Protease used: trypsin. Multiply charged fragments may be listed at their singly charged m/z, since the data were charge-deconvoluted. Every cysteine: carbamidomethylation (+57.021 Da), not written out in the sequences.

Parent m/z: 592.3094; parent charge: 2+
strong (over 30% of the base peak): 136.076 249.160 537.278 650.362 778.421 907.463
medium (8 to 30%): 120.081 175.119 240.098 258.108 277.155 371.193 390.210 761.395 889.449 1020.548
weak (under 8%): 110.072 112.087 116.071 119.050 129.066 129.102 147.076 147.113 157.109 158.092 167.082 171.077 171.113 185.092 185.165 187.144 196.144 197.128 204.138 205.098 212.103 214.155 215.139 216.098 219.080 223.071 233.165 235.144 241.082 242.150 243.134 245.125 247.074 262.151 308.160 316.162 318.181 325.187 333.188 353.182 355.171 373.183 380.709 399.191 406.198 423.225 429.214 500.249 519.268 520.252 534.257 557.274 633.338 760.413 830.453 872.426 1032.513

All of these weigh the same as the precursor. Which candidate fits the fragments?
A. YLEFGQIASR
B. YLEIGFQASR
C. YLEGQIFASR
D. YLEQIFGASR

D fits best. Matches among the b and y ions: 8 for A, 8 for B, 8 for C and 12 for D.

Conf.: firm, 99%
Explained peaks:
- imm. Y, 136.076
- a2, 249.160
- y8, 907.463
- y5, 537.278
- y6, 650.362
- y7, 778.421
- b2, 277.155
- y4, 390.210
- y1, 175.119
- y8-H2O, 889.449
- EQ internal, 258.108
- EQ-H2O internal, 240.098
- y7-NH3, 761.395
- imm. F, 120.081
- LEQ internal, 371.193
- y9, 1020.548
- GA internal, 129.066
- y5-NH3, 520.252
- LE internal, 243.134
- b3, 406.198
- y2, 262.151
- y2-NH3, 245.125
- LEQ-H2O internal, 353.182
- LE-CO internal, 215.139
- y3, 333.188
- y1-NH3, 158.092
- y4-NH3, 373.183
- QI-CO internal, 214.155
- b4, 534.257
- y7-H2O, 760.413
- y7-H2O++, 380.709
- FG internal, 205.098
- QI internal, 242.150
- y3-NH3, 316.162
- imm. R-NH3, 112.087
- y5-H2O, 519.268
- y6-NH3, 633.338
- IFG internal, 318.181
- y1-H2O, 157.109
- GAS internal, 216.098